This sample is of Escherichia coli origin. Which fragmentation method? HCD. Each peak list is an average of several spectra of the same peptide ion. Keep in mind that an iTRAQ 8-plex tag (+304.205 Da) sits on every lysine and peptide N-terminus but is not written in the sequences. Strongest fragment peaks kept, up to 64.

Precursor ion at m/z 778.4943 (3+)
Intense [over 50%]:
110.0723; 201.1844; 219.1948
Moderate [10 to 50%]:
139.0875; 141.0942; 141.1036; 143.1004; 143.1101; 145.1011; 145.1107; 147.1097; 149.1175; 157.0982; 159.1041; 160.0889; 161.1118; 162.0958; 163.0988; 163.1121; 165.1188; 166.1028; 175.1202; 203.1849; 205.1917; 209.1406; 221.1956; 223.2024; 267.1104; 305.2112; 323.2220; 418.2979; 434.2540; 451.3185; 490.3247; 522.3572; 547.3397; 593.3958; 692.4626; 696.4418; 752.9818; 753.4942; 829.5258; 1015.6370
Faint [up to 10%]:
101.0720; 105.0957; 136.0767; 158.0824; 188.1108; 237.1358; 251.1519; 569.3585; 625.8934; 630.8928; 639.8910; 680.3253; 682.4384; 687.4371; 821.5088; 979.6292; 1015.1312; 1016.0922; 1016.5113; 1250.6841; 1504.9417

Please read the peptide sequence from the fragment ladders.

The precursor ion (m/z 778.4943, charge 3+) has a neutral mass of 2332.461 Da.

The y series is read from the C-terminus and starts from water plus a proton (19.018):
y1 451.3185: +432.3007 = K(+304.21)
y2 522.3572: +71.0387 = A
y3 593.3958: +71.0386 = A
y4 692.4626: +99.0668 = V
y5 829.5258: +137.0632 = H
Difference between MH+ and the last y ion: 1503.94 = an unassigned stretch

The b-ion series, read from the N-terminus, with a start of 1.007 (one proton):
b1 434.2540: +433.2467 = E with the terminal +304.21
b2 547.3397: +113.0857 = L/I
b3 979.6292: +432.2895 = K(+304.21)
b ion 1504.9417: +525.3125 = an unassigned stretch

Combined: ELK(525.3125 Da)HVAAK. These steps give only the mass of each gap. Leu and Ile weigh the same, so both are written L.

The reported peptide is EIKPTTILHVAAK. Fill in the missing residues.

- PTTIL: calculated 525.316, observed 525.3125
The whole peptide comes to 2332.461 Da, against 2332.461 measured.

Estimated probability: 0.99
Peak annotations: 110.0723 [imm(H)], 451.3185 [y1], 593.3958 [y3], 305.2112 [cleaved tag], 434.2540 [b1], 696.4418 [b7++], 752.9818 [b8++], 692.4626 [y4], 829.5258 [y5], 753.4942 [b8++ iso1], 522.3572 [y2], 490.3247 [b3++], 547.3397 [b2], 639.8910 [b6++], 630.8928 [b6-H2O++], 821.5088 [b9++], 979.6292 [b3], 687.4371 [b7-H2O++], 1504.9417 [b8]